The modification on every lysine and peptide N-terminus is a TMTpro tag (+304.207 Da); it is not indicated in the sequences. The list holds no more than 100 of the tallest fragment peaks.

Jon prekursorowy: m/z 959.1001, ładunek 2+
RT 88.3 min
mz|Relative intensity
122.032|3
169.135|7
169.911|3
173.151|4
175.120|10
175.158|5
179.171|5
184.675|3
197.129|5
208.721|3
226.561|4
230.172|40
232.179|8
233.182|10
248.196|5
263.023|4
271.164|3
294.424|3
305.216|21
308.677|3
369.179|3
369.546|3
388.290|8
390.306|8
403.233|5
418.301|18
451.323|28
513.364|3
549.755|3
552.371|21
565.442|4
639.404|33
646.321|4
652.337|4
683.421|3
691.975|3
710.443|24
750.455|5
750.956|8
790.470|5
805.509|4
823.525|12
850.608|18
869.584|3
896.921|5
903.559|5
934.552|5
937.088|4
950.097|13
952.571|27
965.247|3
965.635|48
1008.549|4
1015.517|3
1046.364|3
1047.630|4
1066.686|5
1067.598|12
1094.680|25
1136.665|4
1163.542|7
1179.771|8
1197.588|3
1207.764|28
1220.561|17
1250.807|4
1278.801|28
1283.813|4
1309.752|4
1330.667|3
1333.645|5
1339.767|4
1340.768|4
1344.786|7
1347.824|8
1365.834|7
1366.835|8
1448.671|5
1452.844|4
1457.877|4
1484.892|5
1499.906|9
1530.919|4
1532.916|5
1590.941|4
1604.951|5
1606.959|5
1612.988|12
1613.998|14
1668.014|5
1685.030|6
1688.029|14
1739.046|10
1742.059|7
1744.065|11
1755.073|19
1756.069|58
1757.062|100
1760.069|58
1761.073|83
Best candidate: LKDELASTK, near certain, 99%
Formula: C67[13C]21H152N14[15N]6O25
Calculated mass: 1916.1764 Da
Mass error: +4.8 ppm
Matched intensity: 39%
Bond coverage: 8 of 8
From protein: B-cell receptor-associated protein 31 (Bcap31, Q61335)
Position in protein: 190-198
Species: Mus musculus
Neutral mass: 1916.186 Da
Annotated peaks: intact tag = 305.216 | a1 = 390.306 | b1 = 418.301 | y1 = 451.323 | y2 = 552.371 | y3 = 639.404 | b7^2+ = 683.421 | y4 = 710.443 | y8^2+ = 750.455 | y8^2+ isotope = 750.956 | KDEL internal = 790.470 | y5-H2O = 805.509 | y5 = 823.525 | b2 = 850.608 | y6-H2O = 934.552 | prec-H2O^2+ = 950.097 | y6 = 952.571 | b3 = 965.635 | a4 = 1066.686 | y7 = 1067.598 | b4 = 1094.680 | a5 = 1179.771 | b5 = 1207.764 | a6 = 1250.807 | b6 = 1278.801 | b7-H2O = 1347.824 | b7 = 1365.834 | b7 isotope = 1366.835 | y8 = 1499.906

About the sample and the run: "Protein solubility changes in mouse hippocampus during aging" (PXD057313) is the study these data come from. The sample derives from Mus musculus. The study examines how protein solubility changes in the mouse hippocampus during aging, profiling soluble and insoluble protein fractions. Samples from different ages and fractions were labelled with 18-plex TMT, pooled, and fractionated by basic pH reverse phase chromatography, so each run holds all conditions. Recorded for this sample: run type: fraction series; material: hippocampus; fraction: 8. Protease used: trypsin. The fragmentation method was HCD, and the measurements were made on Orbitrap Exploris 480.